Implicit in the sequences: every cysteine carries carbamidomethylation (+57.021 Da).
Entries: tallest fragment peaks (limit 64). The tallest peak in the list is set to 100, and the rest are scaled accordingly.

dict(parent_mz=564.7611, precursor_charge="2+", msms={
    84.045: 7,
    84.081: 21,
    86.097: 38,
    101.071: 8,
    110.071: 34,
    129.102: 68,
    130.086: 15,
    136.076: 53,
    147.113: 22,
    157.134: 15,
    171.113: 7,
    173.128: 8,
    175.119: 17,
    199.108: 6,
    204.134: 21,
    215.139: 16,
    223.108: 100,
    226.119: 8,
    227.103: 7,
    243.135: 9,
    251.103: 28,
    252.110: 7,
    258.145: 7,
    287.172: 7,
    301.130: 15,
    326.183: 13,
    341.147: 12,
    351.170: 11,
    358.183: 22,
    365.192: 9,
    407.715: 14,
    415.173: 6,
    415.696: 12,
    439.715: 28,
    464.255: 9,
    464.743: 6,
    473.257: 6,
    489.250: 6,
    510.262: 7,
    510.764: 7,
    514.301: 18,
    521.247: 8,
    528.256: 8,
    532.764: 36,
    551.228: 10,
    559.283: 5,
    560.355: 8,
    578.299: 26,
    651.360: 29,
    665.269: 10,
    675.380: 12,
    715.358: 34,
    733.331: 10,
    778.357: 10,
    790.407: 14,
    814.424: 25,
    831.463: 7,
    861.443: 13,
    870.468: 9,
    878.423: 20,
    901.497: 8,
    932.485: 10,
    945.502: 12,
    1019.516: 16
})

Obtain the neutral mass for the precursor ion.
It comes to 1127.508 Da, via (m/z − 1.00728) × 2.

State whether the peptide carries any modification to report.
Yes. The peptide carries the following: oxidation on M7.

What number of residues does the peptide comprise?
9 residues in total.

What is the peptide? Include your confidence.
- SYYHNLM(ox)GK, probability 0.99

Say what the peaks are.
{"84.081": "immonium K-NH3", "86.097": "immonium L/I", "110.071": "immonium H", "129.102": "y(1)-H2O", "130.086": "y(1)-NH3", "136.076": "immonium Y", "147.113": "y(1)", "204.134": "y(2)", "223.108": "a(2)", "251.103": "b(2)", "252.110": "internal HN", "287.172": "y(3)-CH4SO", "301.130": "internal YH", "326.183": "y(6)-CH4SO++", "351.170": "y(3)", "358.183": "y(6)++", "365.192": "internal HNL", "407.715": "y(7)-CH4SO++", "415.173": "internal YHN", "439.715": "y(7)++", "464.255": "y(4)", "489.250": "y(8)-CH4SO++", "514.301": "y(5)-CH4SO", "521.247": "y(8)++", "528.256": "internal YHNL", "532.764": "p-CH4SO++", "551.228": "b(4)", "578.299": "y(5)", "651.360": "y(6)-CH4SO", "665.269": "b(5)", "715.358": "y(6)", "778.357": "b(6)", "814.424": "y(7)-CH4SO", "878.423": "y(7)"}

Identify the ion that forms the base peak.
m/z 223.108 is due to a(2), that is, the first 2 residues (SY), charge 1+, minus CO.

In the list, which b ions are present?
b2, b4, b5 and b6.

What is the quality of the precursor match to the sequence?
+0.6 ppm, based on a calculated m/z of 564.7608.